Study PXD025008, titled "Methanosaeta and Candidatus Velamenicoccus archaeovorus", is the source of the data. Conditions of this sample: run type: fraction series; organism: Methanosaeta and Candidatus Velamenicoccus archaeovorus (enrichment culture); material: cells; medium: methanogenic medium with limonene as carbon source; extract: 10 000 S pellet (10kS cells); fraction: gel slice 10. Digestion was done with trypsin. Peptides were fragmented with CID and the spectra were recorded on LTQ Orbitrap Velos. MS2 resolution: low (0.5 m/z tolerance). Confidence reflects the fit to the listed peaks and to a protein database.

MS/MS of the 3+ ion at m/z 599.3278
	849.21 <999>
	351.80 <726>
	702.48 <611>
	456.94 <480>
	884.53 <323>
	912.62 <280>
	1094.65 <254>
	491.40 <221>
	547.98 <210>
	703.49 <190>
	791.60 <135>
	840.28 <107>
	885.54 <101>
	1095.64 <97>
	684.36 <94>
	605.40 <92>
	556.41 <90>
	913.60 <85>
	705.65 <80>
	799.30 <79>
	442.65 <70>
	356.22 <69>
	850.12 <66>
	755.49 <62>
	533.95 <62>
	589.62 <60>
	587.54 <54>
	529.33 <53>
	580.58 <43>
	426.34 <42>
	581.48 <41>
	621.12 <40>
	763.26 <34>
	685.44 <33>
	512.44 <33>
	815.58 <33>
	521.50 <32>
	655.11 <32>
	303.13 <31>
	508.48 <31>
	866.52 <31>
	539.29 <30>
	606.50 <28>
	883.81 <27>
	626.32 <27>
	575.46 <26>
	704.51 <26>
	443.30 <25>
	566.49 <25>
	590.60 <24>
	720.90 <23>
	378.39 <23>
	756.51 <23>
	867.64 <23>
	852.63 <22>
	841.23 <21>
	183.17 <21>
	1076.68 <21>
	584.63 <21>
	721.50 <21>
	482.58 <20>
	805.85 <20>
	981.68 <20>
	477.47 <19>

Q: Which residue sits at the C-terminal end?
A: Arginine, R.

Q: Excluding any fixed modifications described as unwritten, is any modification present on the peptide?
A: No, none.

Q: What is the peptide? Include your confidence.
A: AQGVSLQAEPLPPGLYR (99%)

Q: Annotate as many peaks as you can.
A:
183.17,b2-NH3+
351.80,y6++
356.22,b4+
378.39,b8++
426.34,b5-NH3+
443.30,b5+
456.94,y8++
491.40,b10++ or y4-NH3+
508.48,y4+
521.50,y9++
547.98,b11++ or y10-H2O++
556.41,b6+
605.40,y5+
606.50,y5+ 13C
621.12,y11++
684.36,b7+
702.48,y6+
703.49,y6+ 13C
755.49,b8+
756.51,b8+ 13C
815.58,y7+
866.52,b9-H2O+
884.53,b9+
885.54,b9+ 13C
912.62,y8+
913.60,y8+ 13C
981.68,b10+
1076.68,b11-H2O+
1094.65,b11+
1095.64,b11+ 13C

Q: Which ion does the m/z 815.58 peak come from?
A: m/z 815.58 is y7+: the last 7 residues (LPPGLYR), charge 1+.

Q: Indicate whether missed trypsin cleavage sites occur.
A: It has none.

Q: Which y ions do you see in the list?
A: y4, y5, y6, y7, y8, y9 and y11.